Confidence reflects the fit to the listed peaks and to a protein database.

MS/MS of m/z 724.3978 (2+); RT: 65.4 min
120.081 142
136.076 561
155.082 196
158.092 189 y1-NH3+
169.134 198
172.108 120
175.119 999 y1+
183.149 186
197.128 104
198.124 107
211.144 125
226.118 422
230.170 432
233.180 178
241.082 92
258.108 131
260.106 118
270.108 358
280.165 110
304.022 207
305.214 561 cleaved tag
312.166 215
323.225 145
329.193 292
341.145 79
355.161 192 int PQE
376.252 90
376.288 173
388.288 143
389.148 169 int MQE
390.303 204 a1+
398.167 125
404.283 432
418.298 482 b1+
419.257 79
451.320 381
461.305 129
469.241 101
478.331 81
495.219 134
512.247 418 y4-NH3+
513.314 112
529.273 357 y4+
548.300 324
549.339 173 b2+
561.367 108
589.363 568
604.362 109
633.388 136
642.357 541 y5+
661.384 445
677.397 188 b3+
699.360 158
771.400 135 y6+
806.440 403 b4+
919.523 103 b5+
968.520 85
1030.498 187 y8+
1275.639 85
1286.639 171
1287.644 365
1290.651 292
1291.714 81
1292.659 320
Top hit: [+304.2071]-LMQELPQER - 0.99
Modifications: a TMTpro tag on the N-terminus
Precursor error: -1.0 ppm
Cleavages seen: 6 of 8
Source protein: Long-chain specific acyl-CoA dehydrogenase, mitochondrial (Acadl, P15650)
Position in protein: 284-292
Species: Rattus norvegicus
Cleavage: one end was not made by the enzyme
Order not shown by the fragments: P6-E8

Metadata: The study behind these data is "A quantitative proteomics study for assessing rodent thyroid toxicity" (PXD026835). The sample derives from Rattus norvegicus. Sample details: strain: Wistar (RjHan:WI), male; material: liver; fraction: 2. The protease used was trypsin. The fragmentation method was HCD, and the measurements were made on Q Exactive HF.